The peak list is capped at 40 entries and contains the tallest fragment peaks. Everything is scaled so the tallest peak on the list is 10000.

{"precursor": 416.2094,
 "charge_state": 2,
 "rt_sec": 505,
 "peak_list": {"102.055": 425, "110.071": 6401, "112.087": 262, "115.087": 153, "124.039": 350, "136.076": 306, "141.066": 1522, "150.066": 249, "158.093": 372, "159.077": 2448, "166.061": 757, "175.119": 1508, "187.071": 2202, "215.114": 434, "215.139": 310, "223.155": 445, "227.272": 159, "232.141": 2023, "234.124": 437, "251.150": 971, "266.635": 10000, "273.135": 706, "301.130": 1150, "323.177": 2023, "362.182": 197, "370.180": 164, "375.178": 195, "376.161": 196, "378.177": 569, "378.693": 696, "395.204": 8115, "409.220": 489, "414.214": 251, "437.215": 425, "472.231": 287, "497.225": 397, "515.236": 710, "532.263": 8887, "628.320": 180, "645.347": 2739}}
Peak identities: y1 +R 175.119 | y2 +G 232.141 | y3 +Y 395.204 | y4 +H 532.263 | y4^2 266.635 | y5 +I 645.347 | y5^2 323.177 | b2 +GE 187.071 | b4 +IH 437.215 | y1-NH3 158.093 | y2-NH3 215.114 | y3-NH3 378.177 | y4-NH3 515.236 | y5-NH3 628.320 | y6-H2O^2 378.693 | a2 159.077 | a4 409.220 | int(IH-CO) 223.155 | int(IH) 251.150 | int(HY-CO) 273.135 | int(HY) 301.130 | int(IHY) 414.214 | imm(E) 102.055 | imm(H) 110.071 | imm(R-NH3) 112.087 | imm(Y) 136.076
Rank 1: GEIHYGR (very high, 99%)
Modified residues: none
Elemental formula: C36H54N12O11
Theoretical neutral mass: 830.4035 Da
Mass error: +0.9 ppm
Intensity explained: 91%
Bond coverage: 5 of 6
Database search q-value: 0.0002
Termini: one end was not made by the enzyme
Order not shown by the fragments: G1-E2

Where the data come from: Cleaved with trypsin. Method used for fragmentation: HCD.